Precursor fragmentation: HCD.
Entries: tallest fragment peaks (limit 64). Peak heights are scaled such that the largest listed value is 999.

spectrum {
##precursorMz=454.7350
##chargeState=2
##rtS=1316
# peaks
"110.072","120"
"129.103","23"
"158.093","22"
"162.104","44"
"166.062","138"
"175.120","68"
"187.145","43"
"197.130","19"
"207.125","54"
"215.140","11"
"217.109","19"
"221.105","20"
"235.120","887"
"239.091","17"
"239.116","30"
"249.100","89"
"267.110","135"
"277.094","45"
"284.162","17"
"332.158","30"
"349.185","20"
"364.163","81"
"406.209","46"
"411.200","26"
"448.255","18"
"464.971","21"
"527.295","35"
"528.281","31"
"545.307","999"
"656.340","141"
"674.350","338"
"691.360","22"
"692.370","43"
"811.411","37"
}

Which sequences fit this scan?
PHEPVSSR
Confidence in the match: 99%

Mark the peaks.
110.072  imm H
158.093  y(1)-17
175.120  y(1)
197.130  int(PV)
207.125  a(2)
217.109  b(2)-18
235.120  b(2)
239.116  int(HE-28)
249.100  int(HE-18)
267.110  int(HE)
284.162  int(PVS)
332.158  y(3)-17
349.185  y(3)
364.163  b(3)
406.209  y(7)^2+
448.255  y(4)
527.295  y(5)-18
528.281  y(5)-17
545.307  y(5)
656.340  y(6)-18
674.350  y(6)
811.411  y(7)